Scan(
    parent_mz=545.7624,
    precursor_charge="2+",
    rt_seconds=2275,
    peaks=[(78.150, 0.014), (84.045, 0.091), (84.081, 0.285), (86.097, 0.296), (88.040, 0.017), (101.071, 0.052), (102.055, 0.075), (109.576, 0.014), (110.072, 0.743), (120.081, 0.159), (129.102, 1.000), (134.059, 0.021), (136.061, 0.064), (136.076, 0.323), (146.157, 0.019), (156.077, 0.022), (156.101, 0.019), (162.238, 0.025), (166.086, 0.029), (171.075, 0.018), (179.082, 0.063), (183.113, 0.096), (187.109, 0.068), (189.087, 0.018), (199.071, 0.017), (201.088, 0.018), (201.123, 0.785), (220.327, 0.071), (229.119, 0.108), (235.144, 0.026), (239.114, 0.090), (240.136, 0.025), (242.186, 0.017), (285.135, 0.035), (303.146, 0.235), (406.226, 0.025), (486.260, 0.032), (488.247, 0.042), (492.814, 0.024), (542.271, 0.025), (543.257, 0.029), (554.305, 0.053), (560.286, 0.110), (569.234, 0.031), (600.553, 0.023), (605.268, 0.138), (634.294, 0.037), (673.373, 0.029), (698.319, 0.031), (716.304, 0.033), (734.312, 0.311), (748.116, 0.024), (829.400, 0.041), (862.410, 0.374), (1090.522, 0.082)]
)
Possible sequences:
- DIKENSTHF (very strong)
Modified residues: none
Formula: C47H71N13O17
Mass error: +1.1 ppm
Explained intensity: 62%
Bond coverage: 6 of 8
Protein: Fragile X messenger ribonucleoprotein 1 (FMR1, Q06787)
Protein positions: 357-365
Precursor neutral mass: 1089.510 Da
Assigned peaks:
84.045 imm(E-18)
84.081 imm(K-17)
86.097 imm(L/I)
88.040 a1
102.055 imm(E)
110.072 imm(H)
120.081 imm(F)
166.086 y1
171.075 internal-ST-18
189.087 internal-ST
201.123 a2
229.119 b2
239.114 internal-TH
242.186 internal-IK
285.135 y2-18
303.146 y2
486.260 b4
488.247 y8^2
605.268 y5
716.304 y6-18
734.312 y6
862.410 y7
1090.522 precursor

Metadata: Origin (species): Homo sapiens. Sample details: extract: MHC class I immunoprecipitated peptides. The peptides under study were measured in the absence of a protease digestion step. MS instrument: orbitrap.